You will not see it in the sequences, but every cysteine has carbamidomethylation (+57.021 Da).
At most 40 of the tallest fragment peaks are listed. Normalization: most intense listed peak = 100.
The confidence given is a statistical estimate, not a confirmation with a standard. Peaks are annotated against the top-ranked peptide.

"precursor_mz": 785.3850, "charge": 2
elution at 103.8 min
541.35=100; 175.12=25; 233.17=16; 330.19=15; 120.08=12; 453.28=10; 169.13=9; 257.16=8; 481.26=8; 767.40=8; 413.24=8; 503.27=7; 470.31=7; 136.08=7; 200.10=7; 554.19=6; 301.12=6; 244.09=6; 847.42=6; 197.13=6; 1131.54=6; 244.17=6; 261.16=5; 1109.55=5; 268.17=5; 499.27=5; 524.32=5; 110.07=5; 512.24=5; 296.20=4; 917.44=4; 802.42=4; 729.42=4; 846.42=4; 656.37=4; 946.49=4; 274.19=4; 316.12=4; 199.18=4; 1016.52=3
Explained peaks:
Imm-F: 120.08
Imm-Y: 136.08
b2: 244.09
b3: 301.12
y7: 729.42
Leading candidate: DQGYMFVTGPDVIK 0.60
Observed mass: 1568.755 Da

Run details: Species of origin: Mycobacterium tuberculosis H37Rv. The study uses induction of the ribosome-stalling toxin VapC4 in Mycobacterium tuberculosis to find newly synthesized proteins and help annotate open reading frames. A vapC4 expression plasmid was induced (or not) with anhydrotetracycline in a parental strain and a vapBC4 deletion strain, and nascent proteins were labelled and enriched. Proteins were proteolysed with trypsin. Instrument | Orbitrap Eclipse.